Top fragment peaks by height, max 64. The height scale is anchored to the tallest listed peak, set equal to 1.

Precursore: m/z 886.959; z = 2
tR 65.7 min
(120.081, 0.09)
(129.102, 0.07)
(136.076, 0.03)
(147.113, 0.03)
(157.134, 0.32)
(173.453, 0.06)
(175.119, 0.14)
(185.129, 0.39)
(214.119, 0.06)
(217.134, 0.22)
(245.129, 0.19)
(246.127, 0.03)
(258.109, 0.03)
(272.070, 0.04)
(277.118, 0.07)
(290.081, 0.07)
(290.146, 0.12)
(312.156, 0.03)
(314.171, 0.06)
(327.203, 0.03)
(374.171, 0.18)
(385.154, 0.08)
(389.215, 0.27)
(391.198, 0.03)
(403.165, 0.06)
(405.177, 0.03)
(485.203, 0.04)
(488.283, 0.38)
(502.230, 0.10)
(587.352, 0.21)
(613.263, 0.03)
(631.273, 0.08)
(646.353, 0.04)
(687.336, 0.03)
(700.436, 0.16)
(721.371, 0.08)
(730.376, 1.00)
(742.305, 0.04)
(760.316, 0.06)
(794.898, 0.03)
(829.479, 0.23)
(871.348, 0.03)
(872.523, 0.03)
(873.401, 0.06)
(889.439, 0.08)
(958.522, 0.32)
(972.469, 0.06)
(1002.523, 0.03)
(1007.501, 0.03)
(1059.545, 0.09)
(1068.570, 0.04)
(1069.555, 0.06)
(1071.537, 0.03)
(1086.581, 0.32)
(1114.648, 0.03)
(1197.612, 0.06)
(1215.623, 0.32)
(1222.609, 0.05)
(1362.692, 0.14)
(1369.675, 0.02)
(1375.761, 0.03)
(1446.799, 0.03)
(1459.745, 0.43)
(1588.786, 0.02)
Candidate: ALEPFEQEELVVVDR (confidence 99%)
Backbone bonds with an ion: 13 of 14; Protein's organism: Sulfurospirillum multivorans
Peak identities:
(120.081, 0.09) (Imm-F)
(129.102, 0.07) (none)
(136.076, 0.03) (none)
(147.113, 0.03) (none)
(157.134, 0.32) (a2)
(173.453, 0.06) (none)
(175.119, 0.14) (y1)
(185.129, 0.39) (b2)
(214.119, 0.06) (none)
(217.134, 0.22) (internal PF-CO)
(245.129, 0.19) (internal PF)
(246.127, 0.03) (none)
(258.109, 0.03) (internal EQ)
(272.070, 0.04) (none)
(277.118, 0.07) (internal FE)
(290.081, 0.07) (none)
(290.146, 0.12) (y2)
(312.156, 0.03) (none)
(314.171, 0.06) (b3)
(327.203, 0.03) (none)
(374.171, 0.18) (internal EPF)
(385.154, 0.08) (none)
(389.215, 0.27) (y3)
(391.198, 0.03) (none)
(403.165, 0.06) (none)
(405.177, 0.03) (internal FEQ)
(485.203, 0.04) (none)
(488.283, 0.38) (y4)
(502.230, 0.10) (internal PFEQ)
(587.352, 0.21) (y5)
(613.263, 0.03) (none)
(631.273, 0.08) (internal PFEQE)
(646.353, 0.04) (none)
(687.336, 0.03) (b6)
(700.436, 0.16) (y6)
(721.371, 0.08) (y12-H2O(2+))
(730.376, 1.00) (y12(2+))
(742.305, 0.04) (none)
(760.316, 0.06) (internal PFEQEE)
(794.898, 0.03) (y13(2+))
(829.479, 0.23) (y7)
(871.348, 0.03) (none)
(872.523, 0.03) (none)
(873.401, 0.06) (none)
(889.439, 0.08) (none)
(958.522, 0.32) (y8)
(972.469, 0.06) (none)
(1002.523, 0.03) (none)
(1007.501, 0.03) (none)
(1059.545, 0.09) (none)
(1068.570, 0.04) (y9-H2O)
(1069.555, 0.06) (y9-NH3)
(1071.537, 0.03) (none)
(1086.581, 0.32) (y9)
(1114.648, 0.03) (none)
(1197.612, 0.06) (y10-H2O)
(1215.623, 0.32) (y10)
(1222.609, 0.05) (none)
(1362.692, 0.14) (y11)
(1369.675, 0.02) (none)
(1375.761, 0.03) (none)
(1446.799, 0.03) (none)
(1459.745, 0.43) (y12)
(1588.786, 0.02) (y13)
Probably co-isolated: EC(+57.02)LFYGLGADGTVGANK (2+, m/z 886.42): y1 147.113, b2 290.081, b3 403.165, y7 646.353, y10 889.439, y11 1002.523, y12 1059.545, y13 1222.609, y14 1369.675

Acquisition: Species listed for the study: Sulfurospirillum multivorans and Sulfurospirillum cavolei NBRC 109482. Sample conditions: material: cells; extract: crude extract, short SDS gel cleanup. Protease used: trypsin. Note that the data were acquired on Orbitrap Fusion with HCD fragmentation.